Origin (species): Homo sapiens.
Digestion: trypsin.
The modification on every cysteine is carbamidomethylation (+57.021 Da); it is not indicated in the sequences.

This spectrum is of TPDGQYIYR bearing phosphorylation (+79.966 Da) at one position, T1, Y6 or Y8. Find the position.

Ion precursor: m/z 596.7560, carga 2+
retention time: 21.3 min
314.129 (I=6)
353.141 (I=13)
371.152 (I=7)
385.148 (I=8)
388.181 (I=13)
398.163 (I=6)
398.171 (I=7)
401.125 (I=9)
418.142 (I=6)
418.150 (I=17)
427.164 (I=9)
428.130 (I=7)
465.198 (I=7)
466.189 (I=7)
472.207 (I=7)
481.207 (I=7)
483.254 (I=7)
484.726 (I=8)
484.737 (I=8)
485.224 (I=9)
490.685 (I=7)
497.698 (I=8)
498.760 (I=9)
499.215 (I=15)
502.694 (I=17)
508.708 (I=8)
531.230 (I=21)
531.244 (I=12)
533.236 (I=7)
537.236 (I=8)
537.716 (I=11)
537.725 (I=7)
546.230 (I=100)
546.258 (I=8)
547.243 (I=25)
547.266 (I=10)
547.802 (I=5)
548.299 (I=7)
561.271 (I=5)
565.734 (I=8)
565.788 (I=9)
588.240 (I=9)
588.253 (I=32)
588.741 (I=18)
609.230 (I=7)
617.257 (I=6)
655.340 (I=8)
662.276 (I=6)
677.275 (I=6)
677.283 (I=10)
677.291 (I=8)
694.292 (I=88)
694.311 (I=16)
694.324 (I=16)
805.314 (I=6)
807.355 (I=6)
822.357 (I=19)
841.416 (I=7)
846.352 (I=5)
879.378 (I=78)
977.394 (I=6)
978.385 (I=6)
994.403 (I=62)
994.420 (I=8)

The site is Y8, that is, TPDGQYIY(ph)R. There is a fit between y2 at 418.150, y3 at 531.230 and b6 at 662.276 and Y8, and none between y2 at 418.150, y3 at 531.230 and b6 at 662.276 and Y6. It is Y8, and not T1, that fits y8++ at 546.230, y4 at 694.292 and y6 at 879.378.

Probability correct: 99%
Ion assignments: {"b3": 314.13, "b4-H2O": 353.14, "b4": 371.15, "int PDGQ": 398.16, "y2-NH3": 401.13, "y2": 418.15, "b5-H2O": 481.21, "y7++": 497.70, "b5": 499.22, "y3": 531.23, "y8-H2O++": 537.24, "y8-NH3++": 537.72, "y8++": 546.23, "prec-NH3++": 588.24, "b6": 662.28, "y4-NH3": 677.28, "y4": 694.29, "y5-NH3": 805.31, "y5": 822.36, "y6": 879.38, "y7-NH3": 977.39, "y7": 994.40}